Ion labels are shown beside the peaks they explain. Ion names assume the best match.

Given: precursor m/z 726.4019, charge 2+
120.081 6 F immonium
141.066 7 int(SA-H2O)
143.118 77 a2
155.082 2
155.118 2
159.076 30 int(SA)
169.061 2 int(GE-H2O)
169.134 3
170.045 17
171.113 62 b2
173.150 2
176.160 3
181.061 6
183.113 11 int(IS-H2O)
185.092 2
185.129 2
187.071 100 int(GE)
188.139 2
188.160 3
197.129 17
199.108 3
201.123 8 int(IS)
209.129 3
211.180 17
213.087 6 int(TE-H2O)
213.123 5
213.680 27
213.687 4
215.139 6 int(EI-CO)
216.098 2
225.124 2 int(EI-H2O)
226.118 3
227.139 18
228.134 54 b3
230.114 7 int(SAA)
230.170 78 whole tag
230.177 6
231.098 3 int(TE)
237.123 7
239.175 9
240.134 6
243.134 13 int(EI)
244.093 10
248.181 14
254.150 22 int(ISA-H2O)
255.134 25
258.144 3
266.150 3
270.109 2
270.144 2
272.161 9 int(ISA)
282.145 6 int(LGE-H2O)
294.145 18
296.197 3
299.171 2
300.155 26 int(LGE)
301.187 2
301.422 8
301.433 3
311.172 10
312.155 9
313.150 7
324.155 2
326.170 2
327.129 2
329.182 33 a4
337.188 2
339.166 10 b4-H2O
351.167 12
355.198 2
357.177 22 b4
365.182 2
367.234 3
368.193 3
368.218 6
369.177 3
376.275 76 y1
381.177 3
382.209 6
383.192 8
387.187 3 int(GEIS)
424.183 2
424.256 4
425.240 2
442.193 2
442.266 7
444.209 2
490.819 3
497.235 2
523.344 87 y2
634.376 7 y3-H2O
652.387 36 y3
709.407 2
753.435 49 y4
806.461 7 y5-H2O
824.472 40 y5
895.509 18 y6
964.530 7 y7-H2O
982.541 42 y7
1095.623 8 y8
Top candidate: GLGEISAATEFK(tmt)
Posterior probability: 99%
Monoisotopic mass: 1450.7870 Da
Mass error: +1.5 ppm
Bond coverage: 10 of 11
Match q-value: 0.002
Neutral mass: 1450.789 Da
Order taken from the database: G1-L2

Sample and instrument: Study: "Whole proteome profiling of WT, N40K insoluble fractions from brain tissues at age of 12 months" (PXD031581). Origin (species): Mus musculus. Sample conditions: run type: fraction series; material: hippocampus; time: 12 months of age; extract: RIPA-insoluble fraction (8 M urea, 2% SDS); tmt mix: wild type and N40K transgenic; fraction: 34. Proteins were digested with trypsin. MS2 spectra: HCD, acquired on Q Exactive HF.